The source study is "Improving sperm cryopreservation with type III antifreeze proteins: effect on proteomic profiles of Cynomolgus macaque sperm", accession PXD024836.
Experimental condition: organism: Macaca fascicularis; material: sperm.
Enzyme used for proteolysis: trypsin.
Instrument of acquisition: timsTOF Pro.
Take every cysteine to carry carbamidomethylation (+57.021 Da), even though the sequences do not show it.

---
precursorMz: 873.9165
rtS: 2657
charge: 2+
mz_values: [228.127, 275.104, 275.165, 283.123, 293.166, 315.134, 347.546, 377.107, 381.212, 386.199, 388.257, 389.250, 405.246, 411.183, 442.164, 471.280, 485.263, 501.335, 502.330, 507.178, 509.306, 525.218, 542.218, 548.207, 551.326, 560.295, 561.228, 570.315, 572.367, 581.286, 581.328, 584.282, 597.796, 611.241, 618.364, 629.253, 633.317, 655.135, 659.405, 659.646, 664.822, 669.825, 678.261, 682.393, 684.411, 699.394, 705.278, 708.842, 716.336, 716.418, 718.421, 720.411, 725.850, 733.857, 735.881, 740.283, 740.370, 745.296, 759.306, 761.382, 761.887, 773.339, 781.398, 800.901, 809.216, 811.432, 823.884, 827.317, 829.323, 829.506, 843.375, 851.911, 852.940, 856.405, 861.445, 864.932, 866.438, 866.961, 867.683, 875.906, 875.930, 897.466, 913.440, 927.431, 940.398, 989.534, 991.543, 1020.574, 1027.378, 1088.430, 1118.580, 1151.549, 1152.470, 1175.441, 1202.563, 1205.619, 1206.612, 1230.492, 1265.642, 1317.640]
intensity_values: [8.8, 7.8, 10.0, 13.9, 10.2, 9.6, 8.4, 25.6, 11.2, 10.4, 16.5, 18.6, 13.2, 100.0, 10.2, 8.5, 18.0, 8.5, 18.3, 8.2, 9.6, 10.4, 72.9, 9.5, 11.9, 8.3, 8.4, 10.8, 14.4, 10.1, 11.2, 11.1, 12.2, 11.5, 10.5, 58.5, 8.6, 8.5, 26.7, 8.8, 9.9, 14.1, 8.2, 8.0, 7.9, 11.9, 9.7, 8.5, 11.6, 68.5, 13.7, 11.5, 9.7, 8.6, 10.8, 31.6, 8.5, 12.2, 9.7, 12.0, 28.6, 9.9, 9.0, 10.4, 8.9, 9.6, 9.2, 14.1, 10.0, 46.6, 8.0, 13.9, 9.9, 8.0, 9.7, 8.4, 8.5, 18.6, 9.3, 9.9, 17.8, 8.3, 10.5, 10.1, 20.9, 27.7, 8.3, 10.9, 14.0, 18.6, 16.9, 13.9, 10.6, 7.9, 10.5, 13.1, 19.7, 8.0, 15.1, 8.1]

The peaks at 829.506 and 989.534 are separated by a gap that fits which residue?
Observed difference: 160.028. Matching residue: cysteine (C) with carbamidomethylation. Residue mass: 160.031.

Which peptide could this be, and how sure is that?
(pyro)-QVAEMSECLGSALIQK
Estimated probability: 99%

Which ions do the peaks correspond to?
411.183 → b4
542.218 → b5
716.418 → y7
629.253 → b6
829.506 → y8
740.283 → b7-18
989.534 → y9
659.405 → y6
377.107 → SEC internal
1088.430 → b10
1118.580 → y10
388.257 → y3
572.367 → y5
1205.619 → y11
699.394 → y7-17
611.241 → b6-18
275.165 → y2
501.335 → y4
1175.441 → b11

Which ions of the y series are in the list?
y2, y3, y4, y5, y6, y7, y8, y9, y10 and y11.

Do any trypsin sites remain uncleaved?
It has none.